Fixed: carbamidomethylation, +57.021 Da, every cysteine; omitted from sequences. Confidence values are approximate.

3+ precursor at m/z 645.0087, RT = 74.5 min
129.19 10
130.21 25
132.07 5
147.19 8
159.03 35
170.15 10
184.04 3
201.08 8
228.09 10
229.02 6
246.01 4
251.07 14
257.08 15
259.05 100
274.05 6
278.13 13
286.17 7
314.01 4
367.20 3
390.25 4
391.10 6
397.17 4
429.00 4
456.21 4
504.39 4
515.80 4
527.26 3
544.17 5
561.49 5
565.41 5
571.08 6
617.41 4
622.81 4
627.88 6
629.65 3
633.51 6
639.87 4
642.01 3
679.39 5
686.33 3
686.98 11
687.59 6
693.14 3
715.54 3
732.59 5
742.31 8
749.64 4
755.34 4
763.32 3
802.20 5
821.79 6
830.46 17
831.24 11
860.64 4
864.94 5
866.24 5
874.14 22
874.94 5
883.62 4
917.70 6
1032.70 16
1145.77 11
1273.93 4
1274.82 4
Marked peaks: 147.19 (y1), 278.13 (y2), 504.39 (y4), 617.41 (y5), 732.59 (y6), 860.64 (y7), 917.70 (y8), 1032.70 (y9), 1145.77 (y10), 1273.93 (y11), 686.98 (y12²⁺), 802.20 (y14²⁺), 830.46 (y15²⁺), 874.14 (y16²⁺), 274.05 (b2), 129.19 (y1-H2O), 130.21 (y1-NH3), 742.31 (y13-H2O²⁺), 257.08 (b2-NH3), 159.03 (imm. W)
Peptide call: WSGTEVKIDGQDLLIMK, probability 0.99
Elemental formula: C86H141N21O27S; Calculated mass: 1932.0026 Da; Precursor error: +0.8 ppm; Share of listed intensity explained: 42%; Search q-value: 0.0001; Order not fixed by the main ion series: T4-E5

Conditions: The sample material stems from Methylorubrum extorquens PA1. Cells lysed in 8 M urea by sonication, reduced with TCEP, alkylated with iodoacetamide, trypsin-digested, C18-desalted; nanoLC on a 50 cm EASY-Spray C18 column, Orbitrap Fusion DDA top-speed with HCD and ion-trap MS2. Conditions of this sample: strain: PA1; material: bacterial cells; setting: in planta (Arabidopsis thaliana phyllosphere). Proteolytic enzyme: trypsin. Fragmentation: HCD; instrument: Orbitrap Fusion. Fragment tolerance: 0.5 m/z.